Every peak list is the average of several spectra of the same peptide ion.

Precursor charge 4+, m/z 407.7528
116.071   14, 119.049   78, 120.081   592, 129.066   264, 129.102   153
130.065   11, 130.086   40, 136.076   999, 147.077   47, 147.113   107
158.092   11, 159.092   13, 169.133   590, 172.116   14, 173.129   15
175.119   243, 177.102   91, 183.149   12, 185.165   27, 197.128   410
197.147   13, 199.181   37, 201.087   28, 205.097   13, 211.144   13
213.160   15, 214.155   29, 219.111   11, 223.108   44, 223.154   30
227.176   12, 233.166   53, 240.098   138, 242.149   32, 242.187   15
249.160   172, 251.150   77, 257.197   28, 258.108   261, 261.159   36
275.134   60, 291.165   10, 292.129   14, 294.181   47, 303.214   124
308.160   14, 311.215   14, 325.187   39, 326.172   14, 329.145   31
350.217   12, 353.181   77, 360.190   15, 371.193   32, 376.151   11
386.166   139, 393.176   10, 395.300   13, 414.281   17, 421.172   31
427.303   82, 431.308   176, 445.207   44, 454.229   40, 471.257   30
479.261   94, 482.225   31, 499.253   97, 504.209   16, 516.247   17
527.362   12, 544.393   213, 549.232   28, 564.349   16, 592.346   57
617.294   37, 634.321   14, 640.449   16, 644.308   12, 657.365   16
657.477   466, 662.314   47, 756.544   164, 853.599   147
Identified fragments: 129.066 -> b2 | 136.076 -> Y immonium | 158.092 -> y1-NH3 | 169.133 -> int PV-CO | 175.119 -> y1 | 183.149 -> int IP-CO | 185.165 -> int VL-CO | 197.128 -> int PV | 199.181 -> int LI-CO | 201.087 -> int AE | 211.144 -> int IP | 213.160 -> int VL | 214.155 -> int QI-CO | 227.176 -> int LI | 240.098 -> b3-H2O | 242.149 -> int QI | 242.187 -> int IK | 257.197 -> int KK | 258.108 -> b3 | 303.214 -> y2 | 329.145 -> int AEQ | 353.181 -> int EQI-H2O | 371.193 -> int EQI | 386.166 -> b4 | 414.281 -> y3-NH3 | 427.303 -> y7^2 | 431.308 -> y3 | 471.257 -> a5 | 482.225 -> b5-NH3 | 499.253 -> b5 | 527.362 -> y4-NH3 | 544.393 -> y4 | 634.321 -> a6 | 640.449 -> y5-NH3 | 644.308 -> b6-H2O | 657.477 -> y5 | 662.314 -> b6 | 756.544 -> y6 | 853.599 -> y7
Ranking:
- GAEQIYIPVLIKKR	firm
Chemical formula: C76H130N20O19
Calculated monoisotopic mass: 1626.9821 Da
Source protein: Tryptophanase (tnaA, P0A853)
Protein positions: 104-117
Species: Escherichia coli
Order not shown by the fragments: G1-A2

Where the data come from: The sample is from Escherichia coli. Peptide fragmentation: HCD.